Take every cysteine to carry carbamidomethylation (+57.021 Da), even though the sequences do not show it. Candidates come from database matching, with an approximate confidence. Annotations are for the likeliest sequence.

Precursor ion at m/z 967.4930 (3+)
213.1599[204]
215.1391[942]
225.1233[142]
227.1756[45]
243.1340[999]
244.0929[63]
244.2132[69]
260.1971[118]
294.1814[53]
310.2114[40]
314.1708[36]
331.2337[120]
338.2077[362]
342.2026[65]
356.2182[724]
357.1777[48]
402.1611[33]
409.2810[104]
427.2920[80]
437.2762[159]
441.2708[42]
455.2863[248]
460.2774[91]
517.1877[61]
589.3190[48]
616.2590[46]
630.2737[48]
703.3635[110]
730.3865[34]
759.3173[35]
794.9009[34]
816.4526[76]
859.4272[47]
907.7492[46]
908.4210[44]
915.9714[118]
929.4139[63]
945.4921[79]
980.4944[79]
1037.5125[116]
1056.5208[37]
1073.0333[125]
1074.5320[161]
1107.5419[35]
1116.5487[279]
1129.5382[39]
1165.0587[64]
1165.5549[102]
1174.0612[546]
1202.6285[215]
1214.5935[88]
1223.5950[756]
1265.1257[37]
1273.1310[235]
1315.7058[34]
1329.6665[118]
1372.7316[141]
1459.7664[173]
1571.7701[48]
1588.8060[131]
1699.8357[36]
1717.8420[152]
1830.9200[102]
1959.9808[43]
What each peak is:
213.1599: int(LV)
215.1391: a2
225.1233: b2-H2O
227.1756: int(IL)
243.1340: b2
244.0929: int(NE)
260.1971: y2
314.1708: int(VVD)
331.2337: y3
338.2077: b3-H2O
356.2182: b3
357.1777: int(NEL)
402.1611: int(SANE)
427.2920: a4
437.2762: b4-H2O
455.2863: b4
460.2774: y4
589.3190: y5
703.3635: y6
730.3865: y13++
794.9009: y14++
816.4526: y7
859.4272: y15++
915.9714: y16++
945.4921: y8
980.4944: y17++
1037.5125: y18++
1056.5208: y9-H2O
1073.0333: y19++
1074.5320: y9
1107.5419: y20-H2O++
1116.5487: y20++
1165.0587: y21-H2O++
1165.5549: y21-NH3++
1174.0612: y21++
1202.6285: y10
1214.5935: y22-H2O++
1223.5950: y22++
1273.1310: y23++
1315.7058: y11
1329.6665: y24++
1372.7316: y12
1459.7664: y13
1571.7701: y14-NH3
1588.8060: y14
1699.8357: y15-H2O
1717.8420: y15
1830.9200: y16
1959.9808: y17
Proposed peptides:
#1 EILVVDSANELEESGIKEELNEEALK: confident, 99%
Formula: C124H206N30O49
Calculated monoisotopic mass: 2899.4550 Da
Intensity explained: 92%
From protein: Filopodin, putative (EHI_080740, C4M9P2)
Residues: 950-975
Measured neutral mass: 2899.457 Da

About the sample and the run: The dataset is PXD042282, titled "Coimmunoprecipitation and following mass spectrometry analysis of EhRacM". The origin of the sample is Entamoeba histolytica HM-1:IMSS. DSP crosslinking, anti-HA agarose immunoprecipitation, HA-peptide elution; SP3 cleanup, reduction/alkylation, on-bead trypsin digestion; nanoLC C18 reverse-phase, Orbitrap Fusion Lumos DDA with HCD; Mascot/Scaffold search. Conditions of this sample: strain: HM-1:IMSS; material: trophozoites; genotype: empty vector (pEhEx-HA mock); treatment: DSP crosslinking; medium: BIS medium; extract: anti-HA co-immunoprecipitation eluate. The protein sample was treated with trypsin for digestion. The instrument in this experiment was Orbitrap Fusion Lumos.